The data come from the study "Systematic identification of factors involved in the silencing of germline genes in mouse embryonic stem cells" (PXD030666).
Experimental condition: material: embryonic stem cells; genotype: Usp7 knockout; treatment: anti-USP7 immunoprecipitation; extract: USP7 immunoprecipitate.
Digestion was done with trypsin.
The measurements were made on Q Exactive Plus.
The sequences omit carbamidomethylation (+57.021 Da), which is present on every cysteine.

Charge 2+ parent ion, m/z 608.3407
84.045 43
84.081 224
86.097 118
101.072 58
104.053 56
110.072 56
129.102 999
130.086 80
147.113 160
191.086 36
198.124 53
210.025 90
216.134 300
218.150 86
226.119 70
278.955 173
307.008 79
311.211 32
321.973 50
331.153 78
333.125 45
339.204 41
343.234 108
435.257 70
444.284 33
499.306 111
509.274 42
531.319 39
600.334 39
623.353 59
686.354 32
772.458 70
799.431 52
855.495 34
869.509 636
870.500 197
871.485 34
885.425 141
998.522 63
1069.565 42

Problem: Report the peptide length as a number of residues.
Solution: Residues: 12.

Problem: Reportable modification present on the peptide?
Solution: No, none to report.

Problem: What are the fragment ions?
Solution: {"y1": 147.113, "y3": 343.234, "y4": 444.284, "y5": 531.319, "y8": 772.458, "y9": 869.509, "y9^2+": 435.257, "y10^2+": 499.306, "b11": 1069.565, "y1-18": 129.102, "y1-17": 130.086, "a2": 191.086, "int. PGA": 226.119, "int. PGAI": 339.204, "imm(K-17)": 84.081, "imm(L/I)": 86.097, "imm(M)": 104.053}

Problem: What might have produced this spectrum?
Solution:
* MSKPGAISTPVK, probability 0.99

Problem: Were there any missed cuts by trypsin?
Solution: None were missed.

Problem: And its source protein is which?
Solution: Tight junction protein 1 (Tjp1, P39447), residues 346 to 357.

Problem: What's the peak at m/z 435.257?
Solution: The ion y9^2+ gives the peak at m/z 435.257; it corresponds to the last 9 residues (PGAISTPVK), charge 2+.

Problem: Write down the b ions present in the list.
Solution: b11.